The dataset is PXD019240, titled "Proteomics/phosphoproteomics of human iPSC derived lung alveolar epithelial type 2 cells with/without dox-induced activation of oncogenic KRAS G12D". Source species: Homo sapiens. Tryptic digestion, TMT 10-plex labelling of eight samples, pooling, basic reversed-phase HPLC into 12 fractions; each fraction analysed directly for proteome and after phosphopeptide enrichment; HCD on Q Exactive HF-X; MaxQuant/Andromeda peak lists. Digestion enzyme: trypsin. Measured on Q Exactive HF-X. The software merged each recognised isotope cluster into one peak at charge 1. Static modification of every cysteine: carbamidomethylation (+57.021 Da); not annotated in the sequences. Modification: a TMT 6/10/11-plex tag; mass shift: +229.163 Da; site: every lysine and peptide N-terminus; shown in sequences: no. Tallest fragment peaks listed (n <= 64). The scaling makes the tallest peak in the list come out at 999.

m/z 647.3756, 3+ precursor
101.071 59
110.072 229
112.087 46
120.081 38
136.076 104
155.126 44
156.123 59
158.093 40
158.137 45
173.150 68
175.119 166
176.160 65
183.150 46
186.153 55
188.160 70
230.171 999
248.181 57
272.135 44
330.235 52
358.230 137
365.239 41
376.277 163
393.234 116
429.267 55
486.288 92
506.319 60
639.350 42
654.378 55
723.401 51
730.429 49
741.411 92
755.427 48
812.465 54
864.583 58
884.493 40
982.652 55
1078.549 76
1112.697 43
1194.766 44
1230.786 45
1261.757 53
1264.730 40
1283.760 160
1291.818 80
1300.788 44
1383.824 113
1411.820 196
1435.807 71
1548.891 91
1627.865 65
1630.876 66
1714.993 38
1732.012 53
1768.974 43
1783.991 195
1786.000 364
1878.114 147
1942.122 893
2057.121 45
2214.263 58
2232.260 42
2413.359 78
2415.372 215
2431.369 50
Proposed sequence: YIKFTGNQIQNR - 90%
PTMs: only the fixed ones; Theoretical neutral mass: 1939.1045 Da; Error: +0.2 ppm; Matched intensity: 25%; Bond coverage: 3 of 11; Protein: Transcription intermediary factor 1-alpha (TRIM24, O15164); Position in protein: 283-294; Species: Homo sapiens; Order not shown by the fragments: K3-N11
Peaks accounted for:
imm(Q)	101.071
imm(R-NH3)	112.087
imm(F)	120.081
imm(Y)	136.076
y(1)-NH3	158.093
y(1)	175.119
whole tag	230.171
y(2)-NH3	272.135
a(1)	365.239
b(1)	393.234
b(2)	506.319
b(7)-H2O	1264.730